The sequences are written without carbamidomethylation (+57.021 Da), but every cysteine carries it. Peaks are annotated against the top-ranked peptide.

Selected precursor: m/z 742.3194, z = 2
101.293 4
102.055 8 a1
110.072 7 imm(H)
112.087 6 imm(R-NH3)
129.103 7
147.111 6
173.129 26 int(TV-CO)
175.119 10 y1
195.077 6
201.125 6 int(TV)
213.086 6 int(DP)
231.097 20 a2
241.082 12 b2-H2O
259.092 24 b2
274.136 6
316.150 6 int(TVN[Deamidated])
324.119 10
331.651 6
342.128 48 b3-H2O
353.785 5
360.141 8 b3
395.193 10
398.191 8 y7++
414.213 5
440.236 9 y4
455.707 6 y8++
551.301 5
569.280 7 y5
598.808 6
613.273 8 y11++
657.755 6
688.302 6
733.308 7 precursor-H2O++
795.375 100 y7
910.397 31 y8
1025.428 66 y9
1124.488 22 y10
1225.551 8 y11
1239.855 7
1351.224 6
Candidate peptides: {"EETVN[Deamidated]DPEEAGHR": "99%"}
Molecular formula: C59H90N18O27 | Calculated mass: 1482.6223 Da | Protein: Nucleolar protein 56 (NOP56, O00567) | Species: Homo sapiens | Measured neutral mass: 1482.624 Da | Order taken from the database: P7-E8, A10-H12

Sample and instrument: Sample from Homo sapiens. Recorded for this sample: material: formalin-fixed paraffin-embedded tumor tissue; clinical group: diffuse large B-cell lymphoma; mixed: patient tumor and super-SILAC cell line standard; extract: tryptic peptides, strong anion exchange fractionation. The protease used was trypsin. The fragmentation method was HCD.